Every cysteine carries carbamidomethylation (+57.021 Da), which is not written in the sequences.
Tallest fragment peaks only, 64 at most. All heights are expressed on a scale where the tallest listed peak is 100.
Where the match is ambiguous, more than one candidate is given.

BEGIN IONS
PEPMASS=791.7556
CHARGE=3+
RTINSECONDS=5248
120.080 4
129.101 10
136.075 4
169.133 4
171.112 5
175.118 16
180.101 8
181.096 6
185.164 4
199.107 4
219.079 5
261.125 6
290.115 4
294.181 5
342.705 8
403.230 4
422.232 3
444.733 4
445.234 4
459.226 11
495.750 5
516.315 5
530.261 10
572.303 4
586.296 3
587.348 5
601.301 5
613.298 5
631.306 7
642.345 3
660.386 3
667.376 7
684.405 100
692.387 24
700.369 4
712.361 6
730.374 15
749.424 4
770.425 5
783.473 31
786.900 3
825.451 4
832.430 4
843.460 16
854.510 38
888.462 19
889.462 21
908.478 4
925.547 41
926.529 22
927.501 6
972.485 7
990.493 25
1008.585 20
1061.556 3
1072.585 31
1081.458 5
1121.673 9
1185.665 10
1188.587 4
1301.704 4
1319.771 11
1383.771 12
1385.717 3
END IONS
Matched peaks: 175.118 y(1)+ +R | 403.230 y(3)+ +LD | 516.315 y(4)+ +I | 587.348 y(5)+ +A | 294.181 y(5)++ | 684.405 y(6)+ +P | 342.705 y(6)++ | 783.473 y(7)+ +V | 854.510 y(8)+ +A | 925.547 y(9)+ +A | 1072.585 y(10)+ +M[Oxidation] | 1185.665 y(11)+ +L | 1383.771 y(13)+ +PT | 692.387 y(13)++ | 459.226 b(5)+ | 530.261 b(6)+ +A | 631.306 b(7)+ +T | 730.374 b(8)+ +V | 843.460 b(9)+ +L | 422.232 b(9)++ | 990.493 b(10)+ +M[Oxidation] | 495.750 b(10)++ | 1188.587 b(12)+ +PT | 667.376 y(6)-NH3+ | 1008.585 y(10)-CH4SO+ | 1121.673 y(11)-CH4SO+ | 1319.771 y(13)-CH4SO+ | 660.386 y(13)-CH4SO++ | 613.298 b(7)-H2O+ | 712.361 b(8)-H2O+ | 825.451 b(9)-H2O+ | 972.485 b(10)-H2O+ | 642.345 b(13)-H2O++ | 786.900 b(16)-H2O++ | 770.425 parent-CH4SO+++ | 171.112 internal AV | 181.096 internal PT-H2O | 199.107 internal PT | 219.079 internal M[Oxidation]A | 261.125 internal LM[Oxidation] | 290.115 internal M[Oxidation]AA | 601.301 internal PTLM[Oxidation]AA
Candidates, best first:
1. GTKGDATVLM[Oxidation]PTLM[Oxidation]AAVPAILDR	very high
PTMs: oxidation on M10 and oxidation on M14 | Molecular formula: C102H177N27O33S2 | Theoretical neutral mass: 2372.2444 Da | Error: +0.3 ppm | Matched intensity: 79% | Source protein: Long chain acyl-CoA synthetase 9 (KIW84_061175, A0A9D5A3T3) | Precursor neutral mass: 2372.245 Da | Stretches of unproven order: G1-D5, P11-T12, L21-D22

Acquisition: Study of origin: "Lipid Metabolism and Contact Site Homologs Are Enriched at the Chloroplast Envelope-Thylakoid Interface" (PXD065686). Material from Lathyrus oleraceus was analysed. The protein sample was treated with trypsin for digestion. Which instrument? Orbitrap Eclipse.